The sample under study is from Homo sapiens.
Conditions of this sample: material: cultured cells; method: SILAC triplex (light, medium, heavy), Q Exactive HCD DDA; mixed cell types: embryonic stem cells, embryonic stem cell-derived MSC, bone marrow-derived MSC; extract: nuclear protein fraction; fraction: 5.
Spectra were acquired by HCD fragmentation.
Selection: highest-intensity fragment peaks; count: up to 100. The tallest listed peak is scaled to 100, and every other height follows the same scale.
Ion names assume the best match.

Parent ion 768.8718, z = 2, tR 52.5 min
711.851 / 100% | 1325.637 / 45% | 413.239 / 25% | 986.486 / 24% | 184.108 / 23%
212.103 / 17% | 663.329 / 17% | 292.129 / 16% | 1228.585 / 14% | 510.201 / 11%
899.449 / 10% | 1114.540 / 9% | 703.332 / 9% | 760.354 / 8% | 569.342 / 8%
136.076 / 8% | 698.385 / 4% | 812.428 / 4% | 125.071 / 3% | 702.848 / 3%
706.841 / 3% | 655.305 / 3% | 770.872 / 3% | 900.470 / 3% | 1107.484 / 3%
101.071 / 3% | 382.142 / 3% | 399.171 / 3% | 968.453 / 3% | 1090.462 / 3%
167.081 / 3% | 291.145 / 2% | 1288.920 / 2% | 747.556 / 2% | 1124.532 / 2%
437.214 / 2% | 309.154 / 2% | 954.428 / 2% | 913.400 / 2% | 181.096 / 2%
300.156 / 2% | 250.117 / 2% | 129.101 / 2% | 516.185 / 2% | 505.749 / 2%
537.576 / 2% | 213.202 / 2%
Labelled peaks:
Imm-Q	101.07
a2	184.11
b2	212.10
b3-H2O	291.15
b3-NH3	292.13
b3	309.15
y4	413.24
int(PPNQ)	437.21
y5	569.34
y12 2+	663.33
y6	698.39
y13-H2O 2+	702.85
b13 2+	703.33
y13 2+	711.85
prec-NH3 2+	760.35
y7	812.43
y8	899.45
y9	986.49
b10-NH3	1107.48
y10	1114.54
y11	1228.59
y12	1325.64
Likeliest peptide: NPPNQSSNERPPSL, probability 0.99
Formula: C63H101N21O24
Calculated monoisotopic mass: 1535.7328 Da
Bond coverage: 11 of 13
Protein match: U2 snRNP-associated SURP motif-containing protein (U2SURP, O15042)
Protein positions: 169-182
Taxon: Homo sapiens
Measured neutral mass: 1535.729 Da
Order not shown by the fragments: P11-S13